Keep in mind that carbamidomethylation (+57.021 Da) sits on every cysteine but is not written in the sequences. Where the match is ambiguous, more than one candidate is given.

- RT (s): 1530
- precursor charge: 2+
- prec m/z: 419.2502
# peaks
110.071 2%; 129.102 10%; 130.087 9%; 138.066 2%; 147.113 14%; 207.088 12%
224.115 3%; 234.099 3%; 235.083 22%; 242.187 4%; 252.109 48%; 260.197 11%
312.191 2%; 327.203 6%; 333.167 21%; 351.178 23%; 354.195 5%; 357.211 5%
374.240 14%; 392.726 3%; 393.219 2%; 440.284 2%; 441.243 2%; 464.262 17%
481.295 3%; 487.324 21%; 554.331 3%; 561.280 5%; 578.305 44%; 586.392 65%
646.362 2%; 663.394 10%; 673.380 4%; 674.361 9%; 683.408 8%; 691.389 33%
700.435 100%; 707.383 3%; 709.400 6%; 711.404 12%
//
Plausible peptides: {"HNVLNLK": 0.99}
Molecular formula: C37H64N12O10
Precursor mass error: -1.2 ppm
Intensity explained: 90%
Bonds covered: 6 of 6
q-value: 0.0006
From protein: Serine-repeat antigen protein 6 (SERA6, Q9TY96)
Protein positions: 251-257
Protein's organism: Plasmodium falciparum
Peptide ends: one end was not made by the enzyme
Residues whose order the peaks leave open: none
Annotated peaks: immonium H 110.071, y_1-H2O 129.102, y_1-NH3 130.087, y_1 147.113, a_2 224.115, b_2-H2O 234.099, b_2-NH3 235.083, y_2-H2O 242.187, b_2 252.109, y_2 260.197, NVL internal 327.203, b_3-H2O 333.167, b_3 351.178, y_3-NH3 357.211, y_3 374.240, VLNL internal 440.284, NVLN internal 441.243, b_4 464.262, y_4 487.324, b_5-NH3 561.280, b_5 578.305, y_5 586.392, a_6 663.394, b_6-H2O 673.380, b_6-NH3 674.361, y_6-NH3 683.408, b_6 691.389, y_6 700.435

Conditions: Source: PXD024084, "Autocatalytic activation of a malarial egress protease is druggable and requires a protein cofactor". The biological material was derived from Plasmodium falciparum 3D7. Conditions of this sample: material: schizonts (in human erythrocytes); extract: anti-HA immunoprecipitate, SDS-PAGE gel band; fraction: gel band A. The peptides result from digestion with trypsin. Acquisition details: instrument Orbitrap Fusion Lumos, fragmentation CID.